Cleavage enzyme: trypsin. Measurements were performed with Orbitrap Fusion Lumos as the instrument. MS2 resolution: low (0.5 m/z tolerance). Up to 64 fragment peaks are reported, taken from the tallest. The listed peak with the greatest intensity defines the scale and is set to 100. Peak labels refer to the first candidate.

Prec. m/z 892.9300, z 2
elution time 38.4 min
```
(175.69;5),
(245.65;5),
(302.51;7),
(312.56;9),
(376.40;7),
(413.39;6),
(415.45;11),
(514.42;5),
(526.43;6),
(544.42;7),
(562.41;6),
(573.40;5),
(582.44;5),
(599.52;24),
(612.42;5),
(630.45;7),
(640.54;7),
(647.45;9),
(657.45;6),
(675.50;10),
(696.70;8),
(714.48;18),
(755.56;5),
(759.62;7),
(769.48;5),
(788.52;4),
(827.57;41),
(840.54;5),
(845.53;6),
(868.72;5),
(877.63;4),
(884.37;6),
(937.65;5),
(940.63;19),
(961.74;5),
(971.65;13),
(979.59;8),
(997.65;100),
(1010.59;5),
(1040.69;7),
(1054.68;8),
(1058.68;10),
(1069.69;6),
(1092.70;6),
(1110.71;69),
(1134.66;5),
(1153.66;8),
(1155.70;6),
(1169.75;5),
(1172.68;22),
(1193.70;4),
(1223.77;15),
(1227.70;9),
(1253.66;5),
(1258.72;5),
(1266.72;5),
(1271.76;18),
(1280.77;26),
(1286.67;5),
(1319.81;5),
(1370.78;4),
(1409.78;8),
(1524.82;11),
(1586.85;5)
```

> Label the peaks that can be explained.
312.56 [y2], 376.40 [b3], 544.42 [b5-H2O], 562.41 [b5], 582.44 [y5-NH3], 599.52 [y5], 612.42 [y11^2], 647.45 [a6], 657.45 [b6-H2O], 675.50 [b6], 696.70 [y13-H2O^2], 714.48 [y6], 788.52 [b7], 827.57 [y7], 845.53 [b8], 940.63 [y8], 979.59 [y9-H2O], 997.65 [y9], 1092.70 [y10-H2O], 1110.71 [y10], 1223.77 [y11], 1280.77 [y12], 1409.78 [y13], 1524.82 [y14]

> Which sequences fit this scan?
MEDEGLLGILDSAEHR - secure, 99%

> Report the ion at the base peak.
m/z 997.65 represents y9, namely the last 9 residues (GILDSAEHR), charge 1+.

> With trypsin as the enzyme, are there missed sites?
It has none.

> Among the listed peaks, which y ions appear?
y2, y5, y6, y7, y8, y9, y10, y11, y12, y13 and y14.